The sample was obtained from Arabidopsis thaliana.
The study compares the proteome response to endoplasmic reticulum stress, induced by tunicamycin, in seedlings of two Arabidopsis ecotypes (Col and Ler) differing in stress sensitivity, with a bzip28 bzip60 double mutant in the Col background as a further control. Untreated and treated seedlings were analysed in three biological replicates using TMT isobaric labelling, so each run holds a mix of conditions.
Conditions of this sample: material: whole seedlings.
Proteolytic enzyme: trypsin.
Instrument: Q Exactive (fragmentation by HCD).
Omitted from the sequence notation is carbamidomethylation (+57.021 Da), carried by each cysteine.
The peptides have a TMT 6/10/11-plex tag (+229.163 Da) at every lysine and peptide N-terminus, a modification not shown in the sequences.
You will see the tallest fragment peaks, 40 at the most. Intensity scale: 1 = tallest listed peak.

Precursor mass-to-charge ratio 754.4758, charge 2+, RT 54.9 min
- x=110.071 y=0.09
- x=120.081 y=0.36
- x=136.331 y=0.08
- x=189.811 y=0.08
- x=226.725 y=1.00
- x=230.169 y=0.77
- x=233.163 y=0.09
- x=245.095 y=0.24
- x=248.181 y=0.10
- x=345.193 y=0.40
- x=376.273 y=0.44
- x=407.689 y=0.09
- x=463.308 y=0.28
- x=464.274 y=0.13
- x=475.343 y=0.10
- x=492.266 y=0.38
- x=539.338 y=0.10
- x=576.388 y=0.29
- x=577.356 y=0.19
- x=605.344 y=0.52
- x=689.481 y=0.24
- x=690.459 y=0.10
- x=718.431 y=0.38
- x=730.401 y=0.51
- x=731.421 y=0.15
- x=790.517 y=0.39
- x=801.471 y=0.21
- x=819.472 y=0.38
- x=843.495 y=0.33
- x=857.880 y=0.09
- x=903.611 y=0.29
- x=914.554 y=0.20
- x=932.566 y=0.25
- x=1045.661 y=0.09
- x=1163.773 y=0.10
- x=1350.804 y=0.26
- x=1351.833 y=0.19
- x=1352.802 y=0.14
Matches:
- DFLLTLLSK, probability 99%
Mods: only the fixed ones
Elemental formula: C66[13C]8H124N12[15N]2O18
Theoretical neutral mass: 1506.9427 Da
Error: -3.8 ppm
Bond coverage: 8 of 8
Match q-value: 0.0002
Stretches of unproven order: none
Explained peaks:
120.081	imm(F)
230.169	intact tag
345.193	b1
376.273	y1
463.308	y2
464.274	a2
492.266	b2
576.388	y3
577.356	a3
605.344	b3
689.481	y4
718.431	b4
790.517	y5
801.471	b5-H2O
819.472	b5
903.611	y6
914.554	b6-H2O
932.566	b6
1045.661	b7
1163.773	y8